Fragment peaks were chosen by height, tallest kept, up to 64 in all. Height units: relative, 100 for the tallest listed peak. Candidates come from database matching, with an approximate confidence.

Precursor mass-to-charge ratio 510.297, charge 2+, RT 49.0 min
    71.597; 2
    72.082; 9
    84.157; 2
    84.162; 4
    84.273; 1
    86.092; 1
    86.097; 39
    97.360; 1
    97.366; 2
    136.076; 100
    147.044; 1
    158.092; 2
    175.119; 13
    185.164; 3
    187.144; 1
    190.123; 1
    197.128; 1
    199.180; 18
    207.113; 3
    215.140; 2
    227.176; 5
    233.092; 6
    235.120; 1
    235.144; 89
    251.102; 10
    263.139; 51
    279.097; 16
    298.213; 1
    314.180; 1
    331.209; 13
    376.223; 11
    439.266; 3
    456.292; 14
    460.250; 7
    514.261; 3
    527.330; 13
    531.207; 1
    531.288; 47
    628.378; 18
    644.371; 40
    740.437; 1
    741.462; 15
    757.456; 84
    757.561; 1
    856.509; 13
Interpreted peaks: 136.08 -> Y immonium, 235.14 -> a2+, 757.46 -> y7+, 263.14 -> b2+, 531.29 -> y5+, 644.37 -> y6+, 86.10 -> L/I immonium, 199.18 -> internal-LI-CO, 175.12 -> y1+, 331.21 -> y3+, 376.22 -> b3+, 72.08 -> V immonium, 460.25 -> y4+, 227.18 -> internal-LI, 514.26 -> y5-NH3+, 158.09 -> y1-NH3+, 314.18 -> y3-NH3+, 298.21 -> internal-LIA, 740.44 -> y7-NH3+
Putative peptide: YVLIAEGVR
Certainty: leaning, 70%
Lower-ranked matches: YVLLAEGVR (doubtful, 30%)
These differ only by I and L, which have the same mass.

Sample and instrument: Sample source (organism): Paracoccus denitrificans SD1. Conditions of this sample: material: cells. The protease used was trypsin. How were the spectra acquired? On Orbitrap Exploris 480, using HCD.